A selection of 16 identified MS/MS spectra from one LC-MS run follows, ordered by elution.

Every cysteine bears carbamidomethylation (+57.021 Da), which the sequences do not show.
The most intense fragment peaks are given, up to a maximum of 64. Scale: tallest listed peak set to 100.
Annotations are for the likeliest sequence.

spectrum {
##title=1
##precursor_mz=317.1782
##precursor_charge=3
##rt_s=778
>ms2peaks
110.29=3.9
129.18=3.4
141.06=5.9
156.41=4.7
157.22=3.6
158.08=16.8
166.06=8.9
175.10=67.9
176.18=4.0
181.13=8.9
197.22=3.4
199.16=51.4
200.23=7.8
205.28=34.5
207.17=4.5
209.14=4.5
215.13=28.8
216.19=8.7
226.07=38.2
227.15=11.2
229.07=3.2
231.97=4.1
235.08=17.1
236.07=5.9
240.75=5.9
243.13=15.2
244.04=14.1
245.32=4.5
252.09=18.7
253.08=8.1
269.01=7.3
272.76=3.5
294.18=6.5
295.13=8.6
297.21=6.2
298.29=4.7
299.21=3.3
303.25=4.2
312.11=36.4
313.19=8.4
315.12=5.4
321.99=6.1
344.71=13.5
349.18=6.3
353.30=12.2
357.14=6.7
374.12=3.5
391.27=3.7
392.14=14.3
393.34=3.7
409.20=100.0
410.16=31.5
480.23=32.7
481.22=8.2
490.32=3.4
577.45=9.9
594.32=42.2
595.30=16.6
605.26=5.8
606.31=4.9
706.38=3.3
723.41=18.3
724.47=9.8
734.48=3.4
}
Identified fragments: y1 at 175.10; y2 at 312.11; y3 at 409.20; y3 2+ at 205.28; y4 at 480.23; y4 2+ at 240.75; y5 at 594.32; y6 at 723.41; y1-NH3 at 158.08; y2-H2O at 294.18; y2-NH3 at 295.13; y3-NH3 at 392.14; y6-H2O 2+ at 353.30; b2-H2O at 209.14; a2 at 199.16; y3-NH3 iso1 at 393.34; y3 iso1 at 410.16; y4 iso1 at 481.22; y5 iso1 at 595.30; y6 iso1 at 724.47
Putative peptide: LIENAPHR, almost certain
Precursor error: -1.4 ppm | Observed mass: 948.513 Da

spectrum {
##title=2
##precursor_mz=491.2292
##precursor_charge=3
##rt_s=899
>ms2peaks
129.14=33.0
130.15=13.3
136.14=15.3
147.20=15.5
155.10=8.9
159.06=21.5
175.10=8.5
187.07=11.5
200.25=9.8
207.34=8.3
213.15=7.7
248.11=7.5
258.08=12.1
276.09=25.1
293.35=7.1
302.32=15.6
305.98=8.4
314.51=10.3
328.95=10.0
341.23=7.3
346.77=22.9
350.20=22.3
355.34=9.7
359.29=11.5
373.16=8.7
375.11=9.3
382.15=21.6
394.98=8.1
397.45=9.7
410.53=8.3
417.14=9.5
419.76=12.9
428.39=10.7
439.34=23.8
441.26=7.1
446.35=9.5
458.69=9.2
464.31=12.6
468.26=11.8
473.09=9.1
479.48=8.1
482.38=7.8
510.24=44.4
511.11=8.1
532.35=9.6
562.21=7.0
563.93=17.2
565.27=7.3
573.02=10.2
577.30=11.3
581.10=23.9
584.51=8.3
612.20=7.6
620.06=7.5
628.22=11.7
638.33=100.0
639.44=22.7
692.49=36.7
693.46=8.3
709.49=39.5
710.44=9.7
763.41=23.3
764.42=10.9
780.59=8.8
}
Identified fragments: y1 at 147.20; y3 at 439.34; y4 at 510.24; y6 at 638.33; y7 at 709.49; y7 2+ at 355.34; y8 at 780.59; b5 at 577.30; b6 at 692.49; b7 at 763.41; b9 2+ at 446.35; y1-H2O at 129.14; b3-H2O at 359.29; a2 at 248.11; b2 or y2 at 276.09; Y immonium at 136.14; y4 iso1 at 511.11; y6 iso1 at 639.44; b6 iso1 at 693.46; y7 iso1 at 710.44; b7 iso1 at 764.42
Putative peptide: M[+15.9949]KTEADAAGAAYEK, almost certain
Precursor error: -0.2 ppm | Observed mass: 1470.666 Da

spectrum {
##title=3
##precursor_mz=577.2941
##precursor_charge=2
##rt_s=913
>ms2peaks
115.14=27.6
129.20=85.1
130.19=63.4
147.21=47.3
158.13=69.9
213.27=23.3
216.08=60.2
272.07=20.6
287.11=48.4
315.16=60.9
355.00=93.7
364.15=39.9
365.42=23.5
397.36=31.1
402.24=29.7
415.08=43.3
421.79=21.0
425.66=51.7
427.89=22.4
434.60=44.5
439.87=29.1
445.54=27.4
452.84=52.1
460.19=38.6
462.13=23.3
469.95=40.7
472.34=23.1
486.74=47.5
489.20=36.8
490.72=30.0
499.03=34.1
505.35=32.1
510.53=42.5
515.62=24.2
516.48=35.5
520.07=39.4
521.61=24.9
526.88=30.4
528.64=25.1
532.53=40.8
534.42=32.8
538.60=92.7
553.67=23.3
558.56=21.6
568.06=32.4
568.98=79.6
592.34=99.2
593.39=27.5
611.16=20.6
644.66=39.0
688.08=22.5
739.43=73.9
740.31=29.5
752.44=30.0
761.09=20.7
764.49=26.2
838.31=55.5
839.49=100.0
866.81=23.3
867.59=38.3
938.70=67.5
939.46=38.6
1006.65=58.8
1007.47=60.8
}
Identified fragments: y1 at 147.21; y4 at 505.35; y5 at 592.34; y6 at 739.43; y7 at 867.59; y8 at 938.70; y8 2+ at 469.95; y9 2+ at 526.88; b2 at 216.08; b3 at 287.11; b4 at 415.08; b9 at 1007.47; p-H2O 2+ at 568.06; y5 iso1 at 593.39; y6 iso1 at 740.31
Putative peptide: TNAQFSAMRK, almost certain
Precursor error: +2.3 ppm | Observed mass: 1152.574 Da

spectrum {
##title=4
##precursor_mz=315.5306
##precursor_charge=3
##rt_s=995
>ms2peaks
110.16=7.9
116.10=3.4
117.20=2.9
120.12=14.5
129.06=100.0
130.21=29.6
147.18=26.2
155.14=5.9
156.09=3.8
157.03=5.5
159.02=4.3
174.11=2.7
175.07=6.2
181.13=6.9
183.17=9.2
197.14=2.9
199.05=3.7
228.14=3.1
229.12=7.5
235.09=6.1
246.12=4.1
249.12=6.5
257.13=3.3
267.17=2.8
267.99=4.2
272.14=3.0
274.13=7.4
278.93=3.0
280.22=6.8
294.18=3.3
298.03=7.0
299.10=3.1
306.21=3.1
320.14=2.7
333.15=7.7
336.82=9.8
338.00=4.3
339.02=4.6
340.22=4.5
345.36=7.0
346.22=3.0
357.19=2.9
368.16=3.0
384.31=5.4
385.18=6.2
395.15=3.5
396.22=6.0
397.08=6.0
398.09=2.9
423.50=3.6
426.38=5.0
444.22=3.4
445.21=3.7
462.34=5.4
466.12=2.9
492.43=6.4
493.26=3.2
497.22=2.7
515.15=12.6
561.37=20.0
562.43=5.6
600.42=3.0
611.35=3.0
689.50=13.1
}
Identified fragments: y1 at 147.18; y4 at 462.34; y5 at 561.37; y6 at 689.50; b4 at 384.31; a2 or y1-H2O at 129.06; y5 iso1 at 562.43
Putative peptide: VGVKVESVK, almost certain
Precursor error: -0.3 ppm | Observed mass: 943.570 Da

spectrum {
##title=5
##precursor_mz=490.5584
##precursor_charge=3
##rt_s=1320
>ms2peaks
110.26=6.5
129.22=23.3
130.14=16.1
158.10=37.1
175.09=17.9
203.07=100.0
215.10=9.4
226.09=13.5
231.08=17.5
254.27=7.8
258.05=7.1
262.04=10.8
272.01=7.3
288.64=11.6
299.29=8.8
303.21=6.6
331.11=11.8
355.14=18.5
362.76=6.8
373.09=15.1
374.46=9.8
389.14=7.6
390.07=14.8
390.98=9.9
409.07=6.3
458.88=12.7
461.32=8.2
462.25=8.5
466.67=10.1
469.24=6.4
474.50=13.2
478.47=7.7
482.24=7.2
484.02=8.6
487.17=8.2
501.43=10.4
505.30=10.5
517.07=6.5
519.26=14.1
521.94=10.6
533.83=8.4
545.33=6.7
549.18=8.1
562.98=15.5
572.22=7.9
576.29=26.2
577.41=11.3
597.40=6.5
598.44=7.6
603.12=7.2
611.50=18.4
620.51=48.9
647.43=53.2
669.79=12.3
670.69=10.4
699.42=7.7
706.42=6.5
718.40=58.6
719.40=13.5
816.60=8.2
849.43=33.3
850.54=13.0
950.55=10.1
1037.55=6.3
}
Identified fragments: y2 at 262.04; y4 at 505.30; y5 at 576.29; y5 2+ at 288.64; y6 at 647.43; y7 at 718.40; y8 at 849.43; y9 at 950.55; y10 at 1037.55; y10 2+ at 519.26; y11 2+ at 562.98; y12 2+ at 620.51; y13 2+ at 669.79; b2 at 231.08; a2 at 203.07; y5 iso1 at 577.41; y7 iso1 at 719.40; y8 iso1 at 850.54
Putative peptide: MVDSSTMAAADKDK, almost certain
Precursor error: -0.3 ppm | Observed mass: 1468.653 Da

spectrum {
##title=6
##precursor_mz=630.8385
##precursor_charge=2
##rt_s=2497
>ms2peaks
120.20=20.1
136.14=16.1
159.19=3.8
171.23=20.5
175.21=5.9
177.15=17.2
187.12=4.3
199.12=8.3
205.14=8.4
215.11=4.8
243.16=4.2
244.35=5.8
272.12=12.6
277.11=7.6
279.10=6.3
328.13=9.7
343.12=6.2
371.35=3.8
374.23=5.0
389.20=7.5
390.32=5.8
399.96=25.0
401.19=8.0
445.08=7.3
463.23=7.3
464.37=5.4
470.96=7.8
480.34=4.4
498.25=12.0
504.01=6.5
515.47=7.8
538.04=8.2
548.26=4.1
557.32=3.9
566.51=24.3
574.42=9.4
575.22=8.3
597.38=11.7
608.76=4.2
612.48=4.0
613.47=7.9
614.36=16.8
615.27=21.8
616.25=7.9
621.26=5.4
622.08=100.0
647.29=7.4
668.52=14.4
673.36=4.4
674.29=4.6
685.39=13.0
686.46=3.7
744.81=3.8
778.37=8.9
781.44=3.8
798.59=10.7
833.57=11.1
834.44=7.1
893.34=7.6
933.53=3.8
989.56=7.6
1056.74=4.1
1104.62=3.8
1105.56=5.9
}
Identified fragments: y1 at 175.21; y2 at 272.12; y5 at 614.36; y6 at 685.39; y7 at 798.59; y7 2+ at 399.96; y9 2+ at 538.04; y10 2+ at 566.51; b2 at 187.12; b4 at 463.23; b6 at 647.29; b9 at 989.56; y4-NH3 at 498.25; y5-NH3 at 597.38; y7-NH3 at 781.44; b4-H2O at 445.08; a2 at 159.19; a5 at 548.26; p-H2O 2+ at 622.08; F immonium at 120.20; y6 iso1 at 686.46
Putative peptide: EGFEIAVSRPR, almost certain
Precursor error: +0.2 ppm | Observed mass: 1259.662 Da

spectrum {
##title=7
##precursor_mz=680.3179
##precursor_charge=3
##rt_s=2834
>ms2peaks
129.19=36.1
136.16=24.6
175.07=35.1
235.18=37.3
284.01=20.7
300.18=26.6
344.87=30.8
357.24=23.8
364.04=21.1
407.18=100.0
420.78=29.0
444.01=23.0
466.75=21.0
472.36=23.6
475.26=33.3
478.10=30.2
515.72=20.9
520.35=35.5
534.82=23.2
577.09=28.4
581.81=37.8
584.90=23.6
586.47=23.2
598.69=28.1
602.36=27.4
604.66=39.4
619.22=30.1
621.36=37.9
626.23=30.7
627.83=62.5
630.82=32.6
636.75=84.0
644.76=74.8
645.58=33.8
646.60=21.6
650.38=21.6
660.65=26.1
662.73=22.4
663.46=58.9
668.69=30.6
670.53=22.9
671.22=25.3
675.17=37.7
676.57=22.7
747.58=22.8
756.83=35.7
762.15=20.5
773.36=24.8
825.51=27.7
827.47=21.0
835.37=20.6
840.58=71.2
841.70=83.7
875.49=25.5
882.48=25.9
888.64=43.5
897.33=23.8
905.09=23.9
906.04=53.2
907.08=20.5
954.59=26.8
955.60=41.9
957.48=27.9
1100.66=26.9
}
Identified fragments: y1 at 175.07; y5 at 475.26; y7 2+ at 364.04; y9 at 840.58; y9 2+ at 420.78; y10 at 955.60; y10 2+ at 478.10; y11 2+ at 534.82; y12 2+ at 627.83; y17 2+ at 906.04; y17 3+ at 604.66; y18 3+ at 636.75; b3 at 357.24; b4 at 472.36; y18 2+ or b8-NH3 at 954.59
Putative peptide: MPKDAELWLDGGHNADGGR, almost certain
Precursor error: -0.4 ppm | Observed mass: 2037.932 Da

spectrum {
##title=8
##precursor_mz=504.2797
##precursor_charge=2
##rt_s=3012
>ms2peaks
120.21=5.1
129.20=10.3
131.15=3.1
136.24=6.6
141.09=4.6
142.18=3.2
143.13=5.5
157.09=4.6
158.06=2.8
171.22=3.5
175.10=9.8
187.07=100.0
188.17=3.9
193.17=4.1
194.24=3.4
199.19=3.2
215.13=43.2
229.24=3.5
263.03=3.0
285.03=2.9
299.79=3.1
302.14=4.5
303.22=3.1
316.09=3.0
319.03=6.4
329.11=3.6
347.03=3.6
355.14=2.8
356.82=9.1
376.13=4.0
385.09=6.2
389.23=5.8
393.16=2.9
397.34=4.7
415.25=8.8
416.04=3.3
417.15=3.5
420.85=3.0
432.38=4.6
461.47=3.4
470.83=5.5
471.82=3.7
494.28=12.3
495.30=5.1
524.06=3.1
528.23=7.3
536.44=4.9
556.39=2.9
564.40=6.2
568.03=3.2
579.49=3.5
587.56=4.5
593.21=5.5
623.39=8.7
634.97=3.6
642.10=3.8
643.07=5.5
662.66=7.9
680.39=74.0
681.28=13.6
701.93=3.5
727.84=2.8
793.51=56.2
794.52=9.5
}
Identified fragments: y1 at 175.10; y3 at 393.16; y4 at 494.28; y5 at 623.39; y6 at 680.39; y7 at 793.51; b2 at 215.13; y1-H2O at 157.09; a2 at 187.07; y6 iso1 at 681.28; y7 iso1 at 794.52
Putative peptide: TLIGETAFR, almost certain
Precursor error: +0.1 ppm | Observed mass: 1006.545 Da

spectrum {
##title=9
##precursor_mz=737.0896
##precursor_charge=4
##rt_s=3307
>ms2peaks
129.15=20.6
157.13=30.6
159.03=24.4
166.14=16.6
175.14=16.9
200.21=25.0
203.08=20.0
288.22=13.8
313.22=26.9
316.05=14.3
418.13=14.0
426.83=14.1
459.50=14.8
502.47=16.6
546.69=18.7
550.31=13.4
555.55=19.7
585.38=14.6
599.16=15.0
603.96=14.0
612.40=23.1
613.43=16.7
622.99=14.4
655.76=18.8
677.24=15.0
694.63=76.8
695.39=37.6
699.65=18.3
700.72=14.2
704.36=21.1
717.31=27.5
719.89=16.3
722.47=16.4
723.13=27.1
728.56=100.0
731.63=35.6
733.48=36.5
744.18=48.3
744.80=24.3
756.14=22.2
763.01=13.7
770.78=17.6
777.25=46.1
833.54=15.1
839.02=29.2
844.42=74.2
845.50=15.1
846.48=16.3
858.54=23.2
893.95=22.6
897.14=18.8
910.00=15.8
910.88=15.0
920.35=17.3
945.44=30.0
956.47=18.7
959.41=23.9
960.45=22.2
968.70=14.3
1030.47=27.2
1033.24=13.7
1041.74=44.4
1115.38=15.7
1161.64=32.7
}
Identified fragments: y7 at 858.54; y8 at 945.44; y10 2+ at 603.96; y12 2+ at 704.36; y18 2+ at 1041.74; y19 2+ at 1115.38; y19 3+ at 744.18; y21 3+ at 839.02; b2 at 203.08; b6 at 717.31; y1-H2O at 129.15; y5-H2O at 612.40; a2 at 175.14; y4 or y13-H2O 3+ at 502.47; W immonium at 159.03
Putative peptide: SDDNWVM[+15.9949]PGKNYDSNNFSDLKQINK, highly likely
Precursor error: -0.2 ppm | Observed mass: 2944.329 Da

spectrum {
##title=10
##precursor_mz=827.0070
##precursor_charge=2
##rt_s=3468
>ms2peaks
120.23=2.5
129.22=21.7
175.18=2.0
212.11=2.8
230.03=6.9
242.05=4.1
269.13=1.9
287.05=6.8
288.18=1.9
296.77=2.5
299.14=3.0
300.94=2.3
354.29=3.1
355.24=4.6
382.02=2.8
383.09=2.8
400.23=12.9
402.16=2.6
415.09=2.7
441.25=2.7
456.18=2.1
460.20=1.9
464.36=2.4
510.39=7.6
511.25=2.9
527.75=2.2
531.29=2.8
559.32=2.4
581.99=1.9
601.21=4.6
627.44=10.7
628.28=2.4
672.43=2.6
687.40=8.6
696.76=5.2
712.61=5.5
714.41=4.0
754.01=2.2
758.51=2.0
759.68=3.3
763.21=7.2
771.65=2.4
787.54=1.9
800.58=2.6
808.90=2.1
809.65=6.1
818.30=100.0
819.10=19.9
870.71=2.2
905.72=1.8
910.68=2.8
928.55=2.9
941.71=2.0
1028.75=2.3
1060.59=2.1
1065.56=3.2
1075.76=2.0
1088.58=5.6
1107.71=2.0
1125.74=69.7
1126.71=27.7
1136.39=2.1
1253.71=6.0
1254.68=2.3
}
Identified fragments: y1 at 175.18; y4 at 460.20; y5 at 559.32; y6 at 672.43; y7 at 771.65; y8 at 870.71; y9 at 941.71; y10 at 1028.75; y11 at 1125.74; y12 at 1253.71; y12 2+ at 627.44; b2 at 230.03; b3 at 287.05; b4 at 400.23; y11-H2O at 1107.71; b2-H2O at 212.11; b3-H2O at 269.13; b4-NH3 at 383.09; b5-H2O at 510.39; p-H2O 2+ at 818.30; y11 iso1 at 1126.71; y12 iso1 at 1254.68
Putative peptide: QTGLKPSAVVIVATIR, almost certain
Precursor error: +0.6 ppm | Observed mass: 1651.999 Da

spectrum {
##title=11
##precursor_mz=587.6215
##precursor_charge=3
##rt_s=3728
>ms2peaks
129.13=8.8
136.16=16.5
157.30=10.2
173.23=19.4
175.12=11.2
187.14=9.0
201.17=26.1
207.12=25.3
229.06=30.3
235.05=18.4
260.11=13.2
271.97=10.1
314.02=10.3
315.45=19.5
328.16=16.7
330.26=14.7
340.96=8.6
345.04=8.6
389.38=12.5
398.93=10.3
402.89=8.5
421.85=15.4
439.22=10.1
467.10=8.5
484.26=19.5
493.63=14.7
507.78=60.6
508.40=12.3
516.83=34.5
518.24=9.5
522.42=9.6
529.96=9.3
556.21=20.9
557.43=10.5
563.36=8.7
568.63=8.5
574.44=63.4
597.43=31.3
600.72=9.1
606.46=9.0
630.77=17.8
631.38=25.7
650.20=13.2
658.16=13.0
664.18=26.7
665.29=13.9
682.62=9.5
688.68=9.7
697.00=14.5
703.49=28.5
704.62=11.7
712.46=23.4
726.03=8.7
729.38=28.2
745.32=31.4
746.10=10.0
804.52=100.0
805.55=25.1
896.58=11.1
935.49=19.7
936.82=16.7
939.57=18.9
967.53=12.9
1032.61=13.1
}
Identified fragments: y1 at 175.12; y3 at 389.38; y5 at 574.44; y6 at 703.49; y7 at 804.52; y7 2+ at 402.89; y8 at 935.49; y9 at 1032.61; y9 2+ at 516.83; b7 at 729.38; b10 2+ at 529.96; y9-H2O 2+ at 507.78; b5-H2O at 484.26; b6-H2O at 597.43; y6 iso1 at 704.62; y7 iso1 at 805.55
Putative peptide: ESDLGLNPMTEGQTIR, almost certain
Precursor error: +0.9 ppm | Observed mass: 1759.843 Da

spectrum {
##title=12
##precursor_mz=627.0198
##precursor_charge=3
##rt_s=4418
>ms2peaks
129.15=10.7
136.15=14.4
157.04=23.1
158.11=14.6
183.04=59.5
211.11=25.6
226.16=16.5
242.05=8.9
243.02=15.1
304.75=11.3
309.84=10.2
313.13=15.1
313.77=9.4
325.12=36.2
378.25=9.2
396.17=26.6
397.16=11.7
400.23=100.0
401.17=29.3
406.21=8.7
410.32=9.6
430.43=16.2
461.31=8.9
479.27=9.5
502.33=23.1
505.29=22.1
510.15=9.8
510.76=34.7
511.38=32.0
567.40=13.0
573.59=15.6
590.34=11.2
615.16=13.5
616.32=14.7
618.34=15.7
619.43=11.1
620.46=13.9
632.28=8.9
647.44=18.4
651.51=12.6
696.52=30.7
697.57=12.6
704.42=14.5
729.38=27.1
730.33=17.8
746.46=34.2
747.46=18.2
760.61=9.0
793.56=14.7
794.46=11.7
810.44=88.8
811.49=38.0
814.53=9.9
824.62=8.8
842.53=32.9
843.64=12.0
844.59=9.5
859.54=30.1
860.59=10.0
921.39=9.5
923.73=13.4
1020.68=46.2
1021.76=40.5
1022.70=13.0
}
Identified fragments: y4 at 400.23; y7 at 696.52; y8 at 810.44; y9 at 923.73; y10 at 1020.68; y10 2+ at 510.76; y11 2+ at 567.40; b2 at 157.04; b5 at 505.29; b6 at 618.34; b7 at 746.46; b8 at 859.54; y8-NH3 at 793.56; b4-NH3 at 325.12; b7-NH3 at 729.38; b8-NH3 at 842.53; a2 or y1-H2O at 129.15; Y immonium at 136.15; y4 iso1 at 401.17; y7 iso1 at 697.57; b7 iso1 at 747.46; y8 iso1 at 811.49; b8-NH3 iso1 at 843.64; b8 iso1 at 860.59
Putative peptide: VGANYLQLPINAPQPGVK, almost certain
Precursor error: +0.7 ppm | Observed mass: 1878.038 Da

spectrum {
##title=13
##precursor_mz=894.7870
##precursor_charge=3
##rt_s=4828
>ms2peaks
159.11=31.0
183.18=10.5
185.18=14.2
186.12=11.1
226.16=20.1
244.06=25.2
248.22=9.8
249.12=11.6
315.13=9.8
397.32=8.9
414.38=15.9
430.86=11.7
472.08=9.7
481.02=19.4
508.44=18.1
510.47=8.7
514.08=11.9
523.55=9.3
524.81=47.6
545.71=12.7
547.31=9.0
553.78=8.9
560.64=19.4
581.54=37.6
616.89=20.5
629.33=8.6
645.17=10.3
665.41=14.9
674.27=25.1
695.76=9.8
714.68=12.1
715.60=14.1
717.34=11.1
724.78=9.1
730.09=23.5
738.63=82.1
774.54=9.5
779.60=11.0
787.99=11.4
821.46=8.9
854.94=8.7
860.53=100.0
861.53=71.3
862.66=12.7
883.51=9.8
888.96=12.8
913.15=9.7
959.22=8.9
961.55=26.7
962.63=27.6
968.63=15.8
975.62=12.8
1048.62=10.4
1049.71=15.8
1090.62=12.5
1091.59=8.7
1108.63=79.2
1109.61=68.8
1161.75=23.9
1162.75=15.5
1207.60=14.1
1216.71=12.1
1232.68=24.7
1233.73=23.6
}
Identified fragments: y2 at 248.22; y5 at 547.31; y8 at 860.53; y8 2+ at 430.86; y9 at 961.55; y10 at 1108.63; y11 at 1207.60; b4 at 508.44; b9 at 1048.62; b9 2+ at 524.81; b10 at 1161.75; b10 2+ at 581.54; b11 at 1232.68; b11 2+ at 616.89; b12 2+ at 674.27; b13 2+ at 738.63; b14 2+ at 787.99; y10-H2O at 1090.62; p-H2O 3+ at 888.96; W immonium at 159.11; y10 iso1 at 1109.61; b10 iso1 at 1162.75; b11 iso1 at 1233.73
Putative peptide: WAIHPSQIDLANEVFTPSEAEVTK, highly likely
Precursor error: +2.0 ppm | Observed mass: 2681.339 Da

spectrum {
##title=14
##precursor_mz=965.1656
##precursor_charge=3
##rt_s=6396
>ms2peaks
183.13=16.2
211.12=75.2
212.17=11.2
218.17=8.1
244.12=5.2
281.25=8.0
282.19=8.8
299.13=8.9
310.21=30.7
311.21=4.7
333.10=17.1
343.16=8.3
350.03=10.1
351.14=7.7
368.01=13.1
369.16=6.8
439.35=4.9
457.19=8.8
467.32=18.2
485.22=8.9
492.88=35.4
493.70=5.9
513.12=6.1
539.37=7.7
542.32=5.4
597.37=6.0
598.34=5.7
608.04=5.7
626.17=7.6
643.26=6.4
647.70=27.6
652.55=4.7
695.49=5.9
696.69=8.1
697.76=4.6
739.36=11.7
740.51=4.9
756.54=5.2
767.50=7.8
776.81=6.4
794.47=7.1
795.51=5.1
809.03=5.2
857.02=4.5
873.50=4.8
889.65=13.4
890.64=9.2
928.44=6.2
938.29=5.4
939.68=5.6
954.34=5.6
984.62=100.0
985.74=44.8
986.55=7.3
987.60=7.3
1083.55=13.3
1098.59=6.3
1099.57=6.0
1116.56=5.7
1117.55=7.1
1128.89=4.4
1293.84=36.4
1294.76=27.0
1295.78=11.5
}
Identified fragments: y2 at 218.17; y3 at 333.10; y9 at 984.62; y9 2+ at 492.88; y10 at 1083.55; y12 at 1293.84; y12 2+ at 647.70; y18 2+ at 889.65; b6 at 643.26; b7 at 756.54; b10 at 1116.56; b5-NH3 at 513.12; b6-NH3 at 626.17; b7-NH3 at 739.36; b10-H2O at 1098.59; y9 iso1 at 985.74; y12 iso1 at 1294.76
Putative peptide: GGWDNLLCSIPGGSSVPLVPAEQIIDAK, highly likely
Precursor error: +2.0 ppm | Observed mass: 2892.475 Da

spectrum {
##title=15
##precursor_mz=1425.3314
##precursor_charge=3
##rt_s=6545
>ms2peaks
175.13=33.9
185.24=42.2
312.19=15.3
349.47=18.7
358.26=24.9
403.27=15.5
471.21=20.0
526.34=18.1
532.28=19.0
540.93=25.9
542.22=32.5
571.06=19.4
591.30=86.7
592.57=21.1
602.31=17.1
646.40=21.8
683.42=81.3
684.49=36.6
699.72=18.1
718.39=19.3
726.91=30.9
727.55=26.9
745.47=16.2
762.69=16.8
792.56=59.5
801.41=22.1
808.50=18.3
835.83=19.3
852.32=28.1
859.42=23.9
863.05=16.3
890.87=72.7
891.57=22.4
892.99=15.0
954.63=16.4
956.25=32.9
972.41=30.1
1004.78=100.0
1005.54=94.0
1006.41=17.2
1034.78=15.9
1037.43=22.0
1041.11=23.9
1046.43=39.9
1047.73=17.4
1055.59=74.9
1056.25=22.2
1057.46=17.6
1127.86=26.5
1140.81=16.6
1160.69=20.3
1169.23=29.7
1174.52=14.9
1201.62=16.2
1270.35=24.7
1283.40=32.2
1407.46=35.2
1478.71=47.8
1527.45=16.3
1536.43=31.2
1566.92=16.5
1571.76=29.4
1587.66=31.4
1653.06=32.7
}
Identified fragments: y1 at 175.13; y8 2+ at 540.93; y9 2+ at 591.30; y11 2+ at 683.42; y12 2+ at 726.91; y13 2+ at 792.56; y16 2+ at 956.25; y17 2+ at 1004.78; b7 at 859.42; b8 at 972.41; y6-H2O at 801.41; a2 at 185.24
Putative peptide: LVEDLCEIMTDGSLCAMGGLTPMPVMSAITNFPEDFRR, highly likely
Precursor error: +0.6 ppm | Observed mass: 4272.972 Da

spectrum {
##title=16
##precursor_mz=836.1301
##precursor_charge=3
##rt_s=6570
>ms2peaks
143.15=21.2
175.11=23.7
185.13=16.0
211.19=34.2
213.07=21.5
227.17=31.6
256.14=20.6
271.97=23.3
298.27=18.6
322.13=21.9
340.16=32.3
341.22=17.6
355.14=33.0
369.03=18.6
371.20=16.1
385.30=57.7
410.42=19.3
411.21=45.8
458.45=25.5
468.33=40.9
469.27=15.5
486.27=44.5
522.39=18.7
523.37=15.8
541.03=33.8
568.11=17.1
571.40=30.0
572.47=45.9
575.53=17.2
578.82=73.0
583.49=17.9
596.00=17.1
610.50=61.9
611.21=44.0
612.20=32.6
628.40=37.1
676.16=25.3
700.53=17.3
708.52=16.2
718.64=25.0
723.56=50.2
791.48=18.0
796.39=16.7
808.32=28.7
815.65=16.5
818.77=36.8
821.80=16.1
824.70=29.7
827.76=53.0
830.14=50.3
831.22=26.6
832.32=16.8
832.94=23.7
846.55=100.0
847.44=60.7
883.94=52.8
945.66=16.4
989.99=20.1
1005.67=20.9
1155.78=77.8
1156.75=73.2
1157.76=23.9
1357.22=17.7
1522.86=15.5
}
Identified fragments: y1 at 175.11; y3 at 385.30; y4 at 571.40; y7 at 846.55; y8 at 945.66; y10 at 1155.78; y16 2+ at 883.94; b2 at 143.15; b5 at 486.27; b7 at 628.40; b11 2+ at 541.03; y5-H2O at 700.53; y14-NH3 at 1522.86; b5-H2O at 468.33; p-H2O 3+ at 830.14; b5-H2O iso1 at 469.27; y7 iso1 at 847.44
Putative peptide: AAETIAAIPELAEAPLVGAFWPIR, almost certain
Precursor error: +2.1 ppm | Observed mass: 2505.368 Da

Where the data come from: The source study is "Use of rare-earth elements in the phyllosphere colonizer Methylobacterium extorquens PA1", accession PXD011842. Sample source (organism): Methylorubrum extorquens PA1. The study examines how rare-earth elements such as La3+ regulate methanol dehydrogenases and other proteins in the phyllosphere bacterium Methylobacterium extorquens PA1. Proteomes of bacteria recovered from Arabidopsis thaliana leaves (in planta) were compared with those of bacteria grown on plates, and La3+-regulated proteins were identified in defined media. The sample: strain: PA1; material: bacterial cells. The protease used was trypsin. Acquisition details: instrument Orbitrap Fusion, fragmentation HCD. Expect fragment mass errors of up to 0.5 m/z.